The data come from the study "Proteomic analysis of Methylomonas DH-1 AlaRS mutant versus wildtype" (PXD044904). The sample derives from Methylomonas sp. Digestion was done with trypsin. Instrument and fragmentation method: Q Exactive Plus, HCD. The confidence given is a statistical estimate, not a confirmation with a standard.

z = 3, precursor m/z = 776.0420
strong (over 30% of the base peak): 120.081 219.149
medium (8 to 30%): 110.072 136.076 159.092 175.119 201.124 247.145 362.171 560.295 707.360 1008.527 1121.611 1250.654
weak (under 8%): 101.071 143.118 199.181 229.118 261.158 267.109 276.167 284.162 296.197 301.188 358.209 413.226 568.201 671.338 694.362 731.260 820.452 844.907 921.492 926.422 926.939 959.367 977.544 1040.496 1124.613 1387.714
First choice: FVDLYDADHEISTLFFHTR
P(correct): 0.99
Modifications: none
Mass error: -1.0 ppm
Backbone bonds with an ion: 14 of 18
Neutral mass: 2325.104 Da
Cleavage: one end was not made by the enzyme
Residues the ladder does not order: F1-V2, L4-Y5, D6-D8
What each peak is: 175.119 [y(1)], 276.167 [y(2)], 413.226 [y(3)], 560.295 [y(4)], 707.360 [y(5)], 820.452 [y(6)], 921.492 [y(7)], 1008.527 [y(8)], 1121.611 [y(9)], 1250.654 [y(10)], 1387.714 [y(11)], 694.362 [y(11)(2+)], 844.907 [y(14)(2+)], 1040.496 [y(17)(2+)], 247.145 [b(2)], 362.171 [b(3)], 219.149 [a(2)], 201.124 [internal IS], 229.118 [internal DL], 261.158 [internal LF], 267.109 [internal HE], 110.072 [immonium H], 120.081 [immonium F], 136.076 [immonium Y]